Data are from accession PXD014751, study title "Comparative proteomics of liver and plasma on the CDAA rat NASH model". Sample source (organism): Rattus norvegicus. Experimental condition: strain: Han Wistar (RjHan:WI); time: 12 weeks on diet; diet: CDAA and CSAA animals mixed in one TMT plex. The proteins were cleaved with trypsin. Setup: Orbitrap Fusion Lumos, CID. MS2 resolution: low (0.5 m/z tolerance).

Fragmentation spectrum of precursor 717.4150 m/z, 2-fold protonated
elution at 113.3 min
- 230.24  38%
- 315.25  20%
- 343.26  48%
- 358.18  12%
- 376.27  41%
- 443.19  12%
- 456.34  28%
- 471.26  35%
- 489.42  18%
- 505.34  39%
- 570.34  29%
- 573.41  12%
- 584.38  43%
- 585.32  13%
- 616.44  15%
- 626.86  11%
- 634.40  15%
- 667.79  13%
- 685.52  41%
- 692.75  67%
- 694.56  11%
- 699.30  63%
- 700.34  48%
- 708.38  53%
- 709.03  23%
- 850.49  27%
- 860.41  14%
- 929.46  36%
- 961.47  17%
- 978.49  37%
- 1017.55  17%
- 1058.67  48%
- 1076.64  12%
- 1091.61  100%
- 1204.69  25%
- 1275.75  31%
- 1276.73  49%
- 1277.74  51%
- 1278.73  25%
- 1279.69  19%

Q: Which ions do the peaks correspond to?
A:
ion	m/z
a1+	315.25
b1+	343.26
y1-H2O+	358.18
y1+	376.27
b2+	456.34
y2+	505.34
b3+	584.38
b3+ M+1	585.32
y3-H2O+	616.44
y3+	634.40
precursor-H2O++	708.38
y5+	850.49
b6+	929.46
y6-NH3+	961.47
y6+	978.49
b7+	1058.67
y7+	1091.61

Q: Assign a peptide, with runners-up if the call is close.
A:
* (+229.16)-ILQESEEK(+229.16) | 99%